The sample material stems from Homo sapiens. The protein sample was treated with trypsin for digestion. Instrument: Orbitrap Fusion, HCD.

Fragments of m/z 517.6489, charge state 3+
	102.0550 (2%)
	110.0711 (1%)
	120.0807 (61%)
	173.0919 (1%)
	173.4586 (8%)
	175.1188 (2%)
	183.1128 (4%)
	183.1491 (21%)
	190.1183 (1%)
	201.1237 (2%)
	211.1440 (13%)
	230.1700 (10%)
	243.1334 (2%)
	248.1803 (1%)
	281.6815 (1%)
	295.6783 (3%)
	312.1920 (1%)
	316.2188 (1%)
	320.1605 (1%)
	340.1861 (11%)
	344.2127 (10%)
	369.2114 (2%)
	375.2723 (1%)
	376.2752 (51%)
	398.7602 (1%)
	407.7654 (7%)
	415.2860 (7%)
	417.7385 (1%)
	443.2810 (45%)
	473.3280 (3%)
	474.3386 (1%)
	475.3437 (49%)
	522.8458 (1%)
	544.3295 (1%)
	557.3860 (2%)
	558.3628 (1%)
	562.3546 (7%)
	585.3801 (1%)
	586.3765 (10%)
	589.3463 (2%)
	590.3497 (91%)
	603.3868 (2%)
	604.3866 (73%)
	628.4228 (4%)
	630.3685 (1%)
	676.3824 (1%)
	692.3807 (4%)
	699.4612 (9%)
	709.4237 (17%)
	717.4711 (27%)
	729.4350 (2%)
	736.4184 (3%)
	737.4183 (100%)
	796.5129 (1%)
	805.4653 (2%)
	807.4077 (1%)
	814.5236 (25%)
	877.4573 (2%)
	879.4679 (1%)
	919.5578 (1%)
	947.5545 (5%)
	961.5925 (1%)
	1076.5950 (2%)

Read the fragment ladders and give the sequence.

The precursor m/z of 517.6489 at charge 3+ translates to a neutral mass of 1549.925 Da.

y series, read from the C-terminus, starting from water plus a proton (19.018):
y1 376.2752: +357.2574 = K(+229.16)
y2 475.3437: +99.0685 = V
y3 604.3866: +129.0429 = E
y4 717.4711: +113.0845 = L/I
y5 814.5236: +97.0525 = P
y6 961.5925: +147.0689 = F
Final y -> MH+: 589.34 = an open gap

b ladder, starting at 1.007 for a proton, read from the N-terminus:
b1 344.2127: +343.2054 = N with the terminal +229.16
b2 443.2810: +99.0683 = V
b3 590.3497: +147.0687 = F
b4 737.4183: +147.0686 = F
b6 947.5545: +210.1362 = a gap (could be L/I + P, in either order)
b7 1076.5950: +129.0405 = E
Subtract the last b ion from the whole peptide (MH+, less water): 456.33 = a gap (could be K(+229.16) + V, in either order)

The peptide in the match is (tmt)-NVFFPLEVK(tmt), at 1549.927 Da by calculation. The steps do not tell L from I, so the letters chosen there are not shown by the ladders.

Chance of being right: 99%
Peak annotations:
102.06 → Imm-E
120.08 → Imm-F
183.15 → internal-PL-CO
211.14 → internal-PL
230.17 → cleaved tag
243.13 → internal-LE
316.22 → a1
340.19 → internal-PLE
344.21 → b1
376.28 → y1
398.76 → y5-H2O(2+)
407.77 → y5(2+)
415.29 → a2
443.28 → b2
475.34 → y2
562.35 → a3
586.38 → y3-H2O
590.35 → b3
604.39 → y3
699.46 → y4-H2O
709.42 → a4
717.47 → y4
737.42 → b4
796.51 → y5-H2O
814.52 → y5
919.56 → a6
947.55 → b6
961.59 → y6
1076.60 → b7